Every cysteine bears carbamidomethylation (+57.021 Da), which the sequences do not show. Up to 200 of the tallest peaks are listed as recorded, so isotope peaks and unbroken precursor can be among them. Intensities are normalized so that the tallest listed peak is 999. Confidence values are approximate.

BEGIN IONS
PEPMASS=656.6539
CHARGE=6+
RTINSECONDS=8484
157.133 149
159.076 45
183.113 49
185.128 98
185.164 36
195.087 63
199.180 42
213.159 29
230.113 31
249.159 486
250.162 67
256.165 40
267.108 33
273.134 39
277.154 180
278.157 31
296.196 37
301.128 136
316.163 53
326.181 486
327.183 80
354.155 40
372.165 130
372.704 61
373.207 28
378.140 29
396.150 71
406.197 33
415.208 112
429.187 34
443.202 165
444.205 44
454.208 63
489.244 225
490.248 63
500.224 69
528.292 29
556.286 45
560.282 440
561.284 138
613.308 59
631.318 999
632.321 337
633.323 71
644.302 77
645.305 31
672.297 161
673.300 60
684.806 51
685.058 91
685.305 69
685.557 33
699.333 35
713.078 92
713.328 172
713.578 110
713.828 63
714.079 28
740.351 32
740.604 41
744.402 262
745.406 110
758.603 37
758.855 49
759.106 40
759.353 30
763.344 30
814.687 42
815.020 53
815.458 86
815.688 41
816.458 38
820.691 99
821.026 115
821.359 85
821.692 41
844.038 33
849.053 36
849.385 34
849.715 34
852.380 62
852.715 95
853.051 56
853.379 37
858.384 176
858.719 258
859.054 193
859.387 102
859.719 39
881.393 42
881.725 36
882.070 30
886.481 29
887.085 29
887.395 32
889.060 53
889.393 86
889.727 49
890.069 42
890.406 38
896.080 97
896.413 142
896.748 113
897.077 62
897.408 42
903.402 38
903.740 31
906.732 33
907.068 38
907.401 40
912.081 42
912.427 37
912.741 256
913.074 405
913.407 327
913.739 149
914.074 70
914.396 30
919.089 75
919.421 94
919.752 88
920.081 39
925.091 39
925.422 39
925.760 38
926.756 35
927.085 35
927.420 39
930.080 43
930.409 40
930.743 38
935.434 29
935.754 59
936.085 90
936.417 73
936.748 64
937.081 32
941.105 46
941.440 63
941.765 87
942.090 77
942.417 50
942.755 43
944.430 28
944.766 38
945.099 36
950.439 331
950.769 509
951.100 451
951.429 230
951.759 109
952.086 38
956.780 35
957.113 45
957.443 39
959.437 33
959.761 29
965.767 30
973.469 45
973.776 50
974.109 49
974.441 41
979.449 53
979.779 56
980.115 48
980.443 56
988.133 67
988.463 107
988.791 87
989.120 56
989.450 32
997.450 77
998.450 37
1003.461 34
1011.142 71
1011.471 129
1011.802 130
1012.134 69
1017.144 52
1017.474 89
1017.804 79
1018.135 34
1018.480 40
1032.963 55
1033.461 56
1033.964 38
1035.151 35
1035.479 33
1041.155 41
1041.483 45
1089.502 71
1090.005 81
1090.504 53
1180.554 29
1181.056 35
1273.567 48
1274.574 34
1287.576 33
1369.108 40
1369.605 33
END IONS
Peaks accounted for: 326.181 [y3] | 489.244 [y4] | 560.282 [y5] | 631.318 [y6] | 316.163 [y6++] | 744.402 [y7] | 372.704 [y7++] | 886.481 [y9] | 277.154 [b2] | 406.197 [b3] | 672.297 [b5] | 1273.567 [b10] | 889.060 [b21+++] | 912.741 [b22+++] | 950.439 [b23+++] | 988.133 [b24+++] | 1017.144 [b25+++] | 979.449 [b8-H2O] | 249.159 [a2] | 644.302 [a5] | 157.133 [int AL-CO] | 159.076 [int SA] | 185.128 [int AL] | 195.087 [int HG] | 230.113 [int SAA] | 256.165 [int AAL] | 267.108 [int EH] | 273.134 [int YH-CO] | 301.128 [int YH] | 372.165 [int AYH] | 378.140 [int EEH-H2O] | 396.150 [int EEH] | 429.187 [int AYHG] | 443.202 [int AAYH] | 250.162 [a2 isotope] | 278.157 [b2 isotope] | 327.183 [y3 isotope] | 373.207 [y7++ isotope] | 444.205 [int AAYH isotope] | 490.248 [y4 isotope] | 561.284 [y5 isotope] | 632.321 [y6 isotope] | 633.323 [y6 2nd isotope] | 645.305 [a5 isotope] | 673.300 [b5 isotope] | 745.406 [y7 isotope] | 889.393 [b21+++ isotope] | 889.727 [b21+++ 2nd isotope] | 890.069 [b21+++ 3rd isotope] | 913.074 [b22+++ isotope] | 913.407 [b22+++ 2nd isotope] | 913.739 [b22+++ 3rd isotope] | 950.769 [b23+++ isotope] | 951.100 [b23+++ 2nd isotope] | 951.429 [b23+++ 3rd isotope] | 988.463 [b24+++ isotope] | 988.791 [b24+++ 2nd isotope] | 989.120 [b24+++ 3rd isotope] | 1017.474 [b25+++ isotope] | 1017.804 [b25+++ 2nd isotope] | 1018.135 [b25+++ 3rd isotope] | 1274.574 [b10 isotope]
Interpretation: YLEEHPEVFEYEEHKDKEDFAALISAAIAAYHGL
Match confidence: very likely
Also possible: n/a
Modified residues: none; Chemical formula: C181H260N42O57; Precursor error: +1.5 ppm; Matched intensity: 54%; Bonds covered: 14 of 33; Species: Aquifex aeolicus; Order taken from the database: Y1-L2, E4-H5, P6-E10, Y11-A21, H32-L34

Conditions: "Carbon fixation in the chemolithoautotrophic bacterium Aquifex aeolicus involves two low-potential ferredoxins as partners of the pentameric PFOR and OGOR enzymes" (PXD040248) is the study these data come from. organism=Aquifex aeolicus. Proteins were digested with trypsin. Data were collected with HCD fragmentation on Q Exactive.